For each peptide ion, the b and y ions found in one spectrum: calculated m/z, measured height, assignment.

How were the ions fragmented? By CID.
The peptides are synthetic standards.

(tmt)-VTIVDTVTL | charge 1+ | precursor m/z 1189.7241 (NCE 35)
{"mz": 430.286, "int": 7} <b2>|{"mz": 543.370, "int": 17} <b3>|{"mz": 642.439, "int": 24} <b4>|{"mz": 757.466, "int": 87} <b5>|{"mz": 858.513, "int": 63} <b6>|{"mz": 861.493, "int": 1} <y8>|
{"mz": 957.582, "int": 100} <b7>|{"mz": 1058.630, "int": 78} <b8>

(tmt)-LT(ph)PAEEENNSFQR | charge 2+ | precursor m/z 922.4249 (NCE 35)
{"mz": 343.254, "int": 3} <b1>|{"mz": 524.268, "int": 10} <b2>|{"mz": 537.278, "int": 1} <y4>|{"mz": 651.321, "int": 1} <y5>|{"mz": 692.358, "int": 2} <b4>|{"mz": 765.364, "int": 4} <y6>|
{"mz": 821.401, "int": 4} <b5>|{"mz": 894.406, "int": 7} <y7>|{"mz": 950.443, "int": 2} <b6>|{"mz": 1023.449, "int": 6} <y8>|{"mz": 1079.486, "int": 2} <b7>|{"mz": 1152.492, "int": 3} <y9>|
{"mz": 1193.529, "int": 1} <b8>|{"mz": 1320.582, "int": 100} <y11>|{"mz": 1669.731, "int": 1} <b12>

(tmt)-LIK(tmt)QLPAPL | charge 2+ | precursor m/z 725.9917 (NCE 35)
{"mz": 229.155, "int": 7} <y2>|{"mz": 343.254, "int": 3} <b1>|{"mz": 397.245, "int": 3} <y4>|{"mz": 456.338, "int": 2} <b2>|{"mz": 471.331, "int": 22} <b4++>|{"mz": 510.329, "int": 2} <y5>|
{"mz": 527.873, "int": 36} <b5++>|{"mz": 554.868, "int": 3} <y8++>|{"mz": 576.399, "int": 14} <b6++>|{"mz": 611.918, "int": 100} <b7++>|{"mz": 638.387, "int": 4} <y6>|{"mz": 660.444, "int": 4} <b8++>|
{"mz": 813.596, "int": 3} <b3>|{"mz": 941.655, "int": 6} <b4>|{"mz": 995.645, "int": 5} <y7>|{"mz": 1054.739, "int": 24} <b5>|{"mz": 1108.729, "int": 4} <y8>|{"mz": 1222.829, "int": 8} <b7>

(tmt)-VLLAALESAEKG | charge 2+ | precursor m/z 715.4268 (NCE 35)
{"mz": 329.239, "int": 8} <b1>|{"mz": 333.177, "int": 3} <y3>|{"mz": 404.214, "int": 3} <y4>|{"mz": 438.227, "int": 3} <y9++>|{"mz": 442.323, "int": 7} <b2>|{"mz": 491.246, "int": 8} <y5>|
{"mz": 551.311, "int": 4} <y11++>|{"mz": 555.407, "int": 10} <b3>|{"mz": 620.289, "int": 6} <y6>|{"mz": 626.444, "int": 18} <b4>|{"mz": 677.911, "int": 100} <b11++>|{"mz": 697.481, "int": 63} <b5>|
{"mz": 733.373, "int": 3} <y7>|{"mz": 804.410, "int": 1} <y8>|{"mz": 810.565, "int": 21} <b6>|{"mz": 875.447, "int": 4} <y9>|{"mz": 939.608, "int": 27} <b7>|{"mz": 988.531, "int": 3} <y10>|
{"mz": 1026.640, "int": 8} <b8>|{"mz": 1097.677, "int": 4} <b9>|{"mz": 1101.615, "int": 11} <y11>|{"mz": 1226.719, "int": 28} <b10>

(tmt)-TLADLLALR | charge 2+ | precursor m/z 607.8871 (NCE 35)
{"mz": 175.119, "int": 4} <y1>|{"mz": 288.203, "int": 2} <y2>|{"mz": 331.218, "int": 7} <b1>|{"mz": 359.240, "int": 2} <y3>|{"mz": 386.240, "int": 1} <y7++>|{"mz": 442.782, "int": 68} <y8++>|
{"mz": 444.302, "int": 8} <b2>|{"mz": 472.324, "int": 25} <y4>|{"mz": 515.339, "int": 11} <b3>|{"mz": 585.408, "int": 100} <y5>|{"mz": 630.366, "int": 68} <b4>|{"mz": 700.435, "int": 9} <y6>|
{"mz": 743.450, "int": 11} <b5>|{"mz": 771.472, "int": 7} <y7>|{"mz": 856.534, "int": 7} <b6>|{"mz": 884.556, "int": 7} <y8>|{"mz": 927.571, "int": 12} <b7>|{"mz": 1040.655, "int": 9} <b8>

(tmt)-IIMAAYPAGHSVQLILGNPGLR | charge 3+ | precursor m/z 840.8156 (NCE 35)
{"mz": 288.203, "int": 1} <y2>|{"mz": 343.254, "int": 6} <b1>|{"mz": 345.224, "int": 1} <y3>|{"mz": 363.716, "int": 2} <y7++>|{"mz": 442.277, "int": 20} <y4>|{"mz": 456.338, "int": 6} <b2>|
{"mz": 556.320, "int": 13} <y5>|{"mz": 587.379, "int": 9} <b3>|{"mz": 613.342, "int": 74} <y6>|{"mz": 627.847, "int": 35} <b10++>|{"mz": 658.416, "int": 19} <b4>|{"mz": 671.363, "int": 53} <b11++>|
{"mz": 702.410, "int": 14} <y13++>|{"mz": 720.897, "int": 22} <b12++>|{"mz": 726.426, "int": 53} <y7>|{"mz": 729.453, "int": 52} <b5>|{"mz": 730.920, "int": 17} <y14++>|{"mz": 766.439, "int": 1} <y15++>|
{"mz": 784.926, "int": 100} <b13++>|{"mz": 814.965, "int": 26} <y16++>|{"mz": 841.469, "int": 11} <b14++>|{"mz": 892.516, "int": 70} <b6>|{"mz": 896.497, "int": 6} <y17++>|{"mz": 898.010, "int": 75} <b15++>|
{"mz": 932.015, "int": 2} <y18++>|{"mz": 952.594, "int": 35} <y9>|{"mz": 954.553, "int": 52} <b16++>|{"mz": 967.534, "int": 2} <y19++>|{"mz": 983.063, "int": 16} <b17++>|{"mz": 989.569, "int": 2} <b7>|
{"mz": 1033.054, "int": 4} <y20++>|{"mz": 1040.085, "int": 32} <b18++>|{"mz": 1060.606, "int": 14} <b8>|{"mz": 1080.652, "int": 52} <y10>|{"mz": 1088.611, "int": 1} <b19++>|{"mz": 1089.596, "int": 11} <y21++>|
{"mz": 1117.122, "int": 2} <b20++>|{"mz": 1117.628, "int": 25} <b9>|{"mz": 1173.664, "int": 6} <b21++>|{"mz": 1179.721, "int": 28} <y11>|{"mz": 1254.687, "int": 3} <b10>|{"mz": 1266.753, "int": 31} <y12>|
{"mz": 1403.812, "int": 3} <y13>|{"mz": 1460.833, "int": 3} <y14>|{"mz": 1531.870, "int": 2} <y15>|{"mz": 1628.923, "int": 3} <y16>

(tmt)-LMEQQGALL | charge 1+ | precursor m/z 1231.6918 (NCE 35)
{"mz": 474.295, "int": 7} <b2>|{"mz": 603.337, "int": 18} <b3>|{"mz": 731.396, "int": 21} <b4>|{"mz": 758.404, "int": 1} <y7>|{"mz": 859.455, "int": 31} <b5>|{"mz": 916.476, "int": 30} <b6>|
{"mz": 987.513, "int": 94} <b7>|{"mz": 1100.597, "int": 100} <b8>

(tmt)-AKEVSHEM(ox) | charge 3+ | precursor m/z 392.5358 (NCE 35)
{"mz": 166.053, "int": 42} <y1>|{"mz": 215.155, "int": 26} <b2++>|{"mz": 279.676, "int": 37} <b3++>|{"mz": 295.096, "int": 11} <y2>|{"mz": 301.207, "int": 11} <b1>|{"mz": 309.631, "int": 21} <y5++>|
{"mz": 329.210, "int": 63} <b4++>|{"mz": 372.726, "int": 32} <b5++>|{"mz": 374.153, "int": 79} <y6++>|{"mz": 429.302, "int": 84} <b2>|{"mz": 432.155, "int": 21} <y3>|{"mz": 441.256, "int": 58} <b6++>|
{"mz": 505.777, "int": 63} <b7++>|{"mz": 519.187, "int": 100} <y4>|{"mz": 558.345, "int": 47} <b3>|{"mz": 618.255, "int": 37} <y5>|{"mz": 657.413, "int": 16} <b4>|{"mz": 747.298, "int": 11} <y6>

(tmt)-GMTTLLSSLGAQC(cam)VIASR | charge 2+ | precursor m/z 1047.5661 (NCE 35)
{"mz": 333.188, "int": 5} <y3>|{"mz": 418.232, "int": 13} <b2>|{"mz": 446.272, "int": 6} <y4>|{"mz": 519.280, "int": 13} <b3>|{"mz": 545.341, "int": 4} <y5>|{"mz": 620.328, "int": 39} <b4>|
{"mz": 705.371, "int": 26} <y6>|{"mz": 733.412, "int": 67} <b5>|{"mz": 833.430, "int": 12} <y7>|{"mz": 838.954, "int": 1} <y16++>|{"mz": 846.496, "int": 66} <b6>|{"mz": 904.467, "int": 18} <y8>|
{"mz": 933.528, "int": 36} <b7>|{"mz": 961.488, "int": 66} <y9>|{"mz": 1020.560, "int": 19} <b8>|{"mz": 1074.572, "int": 22} <y10>|{"mz": 1133.644, "int": 9} <b9>|{"mz": 1161.604, "int": 47} <y11>|
{"mz": 1190.665, "int": 14} <b10>|{"mz": 1248.636, "int": 100} <y12>|{"mz": 1261.702, "int": 12} <b11>|{"mz": 1361.721, "int": 60} <y13>|{"mz": 1389.761, "int": 9} <b12>|{"mz": 1474.805, "int": 21} <y14>|
{"mz": 1549.792, "int": 4} <b13>|{"mz": 1575.852, "int": 17} <y15>|{"mz": 1648.860, "int": 5} <b14>|{"mz": 1676.900, "int": 13} <y16>|{"mz": 1761.944, "int": 6} <b15>|{"mz": 1807.940, "int": 4} <y17>|
{"mz": 1832.981, "int": 3} <b16>|{"mz": 1920.013, "int": 5} <b17>

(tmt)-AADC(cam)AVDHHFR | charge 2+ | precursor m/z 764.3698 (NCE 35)
{"mz": 301.207, "int": 3} <b1>|{"mz": 322.187, "int": 3} <y2>|{"mz": 372.244, "int": 3} <b2>|{"mz": 459.246, "int": 3} <y3>|{"mz": 487.271, "int": 32} <b3>|{"mz": 521.238, "int": 1} <y8++>|
{"mz": 535.250, "int": 2} <b8++>|{"mz": 578.751, "int": 1} <y9++>|{"mz": 596.305, "int": 100} <y4>|{"mz": 603.780, "int": 3} <b9++>|{"mz": 647.302, "int": 3} <b4>|{"mz": 677.314, "int": 3} <b10++>|
{"mz": 711.332, "int": 4} <y5>|{"mz": 718.339, "int": 11} <b5>|{"mz": 810.401, "int": 2} <y6>|{"mz": 817.408, "int": 6} <b6>|{"mz": 881.438, "int": 1} <y7>|{"mz": 932.435, "int": 83} <b7>|
{"mz": 1041.468, "int": 21} <y8>|{"mz": 1069.493, "int": 4} <b8>|{"mz": 1156.495, "int": 2} <y9>|{"mz": 1206.552, "int": 1} <b9>|{"mz": 1227.532, "int": 5} <y10>|{"mz": 1353.621, "int": 3} <b10>